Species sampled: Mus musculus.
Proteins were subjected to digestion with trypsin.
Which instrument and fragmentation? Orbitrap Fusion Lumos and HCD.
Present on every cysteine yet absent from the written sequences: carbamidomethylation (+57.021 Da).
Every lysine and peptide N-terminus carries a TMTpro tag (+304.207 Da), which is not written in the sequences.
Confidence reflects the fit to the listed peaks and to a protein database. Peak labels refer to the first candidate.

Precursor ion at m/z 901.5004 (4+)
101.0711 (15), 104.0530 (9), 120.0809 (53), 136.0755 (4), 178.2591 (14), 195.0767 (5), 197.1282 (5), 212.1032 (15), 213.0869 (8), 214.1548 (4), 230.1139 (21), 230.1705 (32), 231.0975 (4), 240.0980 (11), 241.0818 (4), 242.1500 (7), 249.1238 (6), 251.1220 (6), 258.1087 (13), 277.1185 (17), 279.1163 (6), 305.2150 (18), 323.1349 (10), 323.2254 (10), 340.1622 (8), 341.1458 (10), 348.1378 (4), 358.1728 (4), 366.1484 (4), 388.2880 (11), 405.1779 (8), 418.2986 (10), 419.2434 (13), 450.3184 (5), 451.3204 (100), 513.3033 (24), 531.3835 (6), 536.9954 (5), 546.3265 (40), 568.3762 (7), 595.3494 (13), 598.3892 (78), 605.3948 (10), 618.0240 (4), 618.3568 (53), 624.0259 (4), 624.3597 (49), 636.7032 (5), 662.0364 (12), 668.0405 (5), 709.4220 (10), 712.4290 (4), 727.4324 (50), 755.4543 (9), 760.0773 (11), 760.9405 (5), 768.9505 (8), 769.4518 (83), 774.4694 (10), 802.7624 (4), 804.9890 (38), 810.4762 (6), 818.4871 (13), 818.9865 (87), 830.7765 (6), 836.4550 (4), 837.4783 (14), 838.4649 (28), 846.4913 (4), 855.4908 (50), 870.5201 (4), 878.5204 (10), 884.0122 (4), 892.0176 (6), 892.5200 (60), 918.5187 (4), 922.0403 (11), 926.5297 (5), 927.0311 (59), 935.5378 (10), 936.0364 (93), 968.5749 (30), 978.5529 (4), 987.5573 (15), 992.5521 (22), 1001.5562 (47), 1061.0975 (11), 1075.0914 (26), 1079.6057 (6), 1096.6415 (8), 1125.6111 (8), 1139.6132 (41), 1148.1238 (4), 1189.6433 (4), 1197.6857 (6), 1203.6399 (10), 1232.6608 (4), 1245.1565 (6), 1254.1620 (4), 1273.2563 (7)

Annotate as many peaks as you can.
y1 (451.32); b12^2 (936.04); b10^2 (818.99); b9^2 (769.45); y2 (598.39); b11^2 (892.52); b12-H2O^2 (927.03); imm. F (120.08); y4 (855.49); y3 (727.43); b12^3 (624.36); b13^2 (1001.56); b15^2 (1139.61); b10^3 (546.33); y5 (968.57); y4-NH3 (838.46); b14^2 (1075.09); b9^3 (513.30); b13-H2O^2 (992.55); internal-QT (230.11); tag ion (305.22); internal-FE (277.12); internal-QT-H2O (212.10); imm. Q (101.07); y4-H2O (837.48); b11^3 (595.35); y4-H2O^2 (419.24); internal-EQ (258.11); internal-EQ-H2O (240.10); b15^3 (760.08); b16^2 (1203.64); y3-H2O (709.42); imm. M (104.05); internal-FEQ (405.18); internal-QTQ-H2O (340.16); y6 (1096.64); internal-QI (242.15); b4^2 (568.38); y7 (1197.69); internal-FE-CO (249.12); b17-H2O^2 (1245.16); b10-NH3^2 (810.48); internal-MF (279.12); internal-MF-CO (251.12); y6-NH3 (1079.61); b9-NH3^2 (760.94); b13^3 (668.04); internal-QTQ (358.17); internal-QI-CO (214.15); b16^3 (802.76); internal-FSM (366.15); b8^2 (712.43); b17^2 (1254.16); b11-NH3^2 (884.01); internal-FSM-H2O (348.14)

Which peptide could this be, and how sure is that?
KRIEGGSSNVFSMFEQTQIQEFK
Reliability: good

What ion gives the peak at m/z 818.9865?
m/z 818.9865: b10^2, the first 10 residues (KRIEGGSSNV), charge 2+.

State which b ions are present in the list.
b4, b8, b9, b10, b11, b12, b13, b14, b15, b16 and b17.

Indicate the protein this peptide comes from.
Myosin regulatory light chain 2, ventricular/cardiac muscle isoform (Myl2, P51667), residues 8 to 30; number of other genes with the same peptide: 1.